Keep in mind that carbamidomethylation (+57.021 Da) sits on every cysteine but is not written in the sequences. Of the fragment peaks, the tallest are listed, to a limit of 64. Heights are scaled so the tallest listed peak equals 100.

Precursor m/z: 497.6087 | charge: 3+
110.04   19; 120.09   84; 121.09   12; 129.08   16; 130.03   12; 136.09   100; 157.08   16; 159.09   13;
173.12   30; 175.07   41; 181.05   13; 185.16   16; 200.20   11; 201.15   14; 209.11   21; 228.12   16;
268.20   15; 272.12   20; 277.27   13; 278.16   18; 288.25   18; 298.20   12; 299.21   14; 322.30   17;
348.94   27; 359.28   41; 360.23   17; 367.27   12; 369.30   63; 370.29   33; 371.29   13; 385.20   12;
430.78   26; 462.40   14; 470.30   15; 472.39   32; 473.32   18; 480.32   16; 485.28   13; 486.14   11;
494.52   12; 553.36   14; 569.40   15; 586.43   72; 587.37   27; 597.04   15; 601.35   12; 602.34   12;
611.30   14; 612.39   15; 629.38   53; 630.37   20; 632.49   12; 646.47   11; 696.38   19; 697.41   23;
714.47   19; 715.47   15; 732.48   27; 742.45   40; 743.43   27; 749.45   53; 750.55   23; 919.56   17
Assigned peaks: 136.09 [Y immonium] | 586.43 [y5] | 749.45 [y6] | 629.38 [b6] | 175.07 [y1] | 359.28 [y3] | 742.45 [b7] | 472.39 [y4] | 587.37 [y5+i] | 732.48 [y6-NH3] | 750.55 [y6+i] | 209.11 [b2] | 630.37 [b6+i] | 288.25 [y2] | 919.56 [y8] | 322.30 [b3] | 569.40 [y5-NH3] | 611.30 [b6-H2O] | 485.28 [b4] | 602.34 [b11^2]
Rank 1: HALYSGLYNLALR
Chance of being right: 99%
Next best: none found
Mods: none
Theoretical neutral mass: 1489.8041 Da
Error: +0.1 ppm
Intensity explained: 44%
Bonds covered: 11 of 12
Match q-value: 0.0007
Measured neutral mass: 1489.804 Da

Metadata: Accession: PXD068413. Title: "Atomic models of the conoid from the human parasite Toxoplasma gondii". Taxonomy: Toxoplasma gondii. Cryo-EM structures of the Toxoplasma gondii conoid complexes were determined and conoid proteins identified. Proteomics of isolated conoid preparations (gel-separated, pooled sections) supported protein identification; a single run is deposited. The proteins had been digested by trypsin. Instrument used: Orbitrap Eclipse. Expect fragment mass errors of up to 0.5 m/z.